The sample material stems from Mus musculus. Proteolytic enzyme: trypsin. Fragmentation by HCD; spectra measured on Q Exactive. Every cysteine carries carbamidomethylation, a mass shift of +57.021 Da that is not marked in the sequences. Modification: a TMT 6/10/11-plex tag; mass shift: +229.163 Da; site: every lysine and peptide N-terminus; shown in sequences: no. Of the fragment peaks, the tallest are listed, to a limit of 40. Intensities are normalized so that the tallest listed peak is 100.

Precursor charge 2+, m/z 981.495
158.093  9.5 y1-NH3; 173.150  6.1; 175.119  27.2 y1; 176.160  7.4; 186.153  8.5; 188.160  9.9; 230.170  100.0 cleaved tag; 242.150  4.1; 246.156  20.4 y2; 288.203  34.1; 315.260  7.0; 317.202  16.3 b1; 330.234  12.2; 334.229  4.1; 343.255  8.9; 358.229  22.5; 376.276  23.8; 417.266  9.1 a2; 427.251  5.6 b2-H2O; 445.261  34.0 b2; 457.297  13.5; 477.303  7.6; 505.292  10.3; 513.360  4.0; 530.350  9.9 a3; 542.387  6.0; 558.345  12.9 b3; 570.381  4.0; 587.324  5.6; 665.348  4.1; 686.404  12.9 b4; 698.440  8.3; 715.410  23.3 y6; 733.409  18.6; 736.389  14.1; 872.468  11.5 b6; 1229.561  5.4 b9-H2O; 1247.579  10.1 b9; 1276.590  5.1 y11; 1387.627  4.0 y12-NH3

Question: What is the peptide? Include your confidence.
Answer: SQIQGEMEDIVQEAR
Conf.: 99%

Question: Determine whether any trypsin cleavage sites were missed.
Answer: No site was missed.

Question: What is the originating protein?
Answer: Myosin-2 (Myh2, G3UW82), residues 1742 to 1756 (shared; other genes: 2).

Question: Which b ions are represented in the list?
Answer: b1, b2, b3, b4, b6 and b9.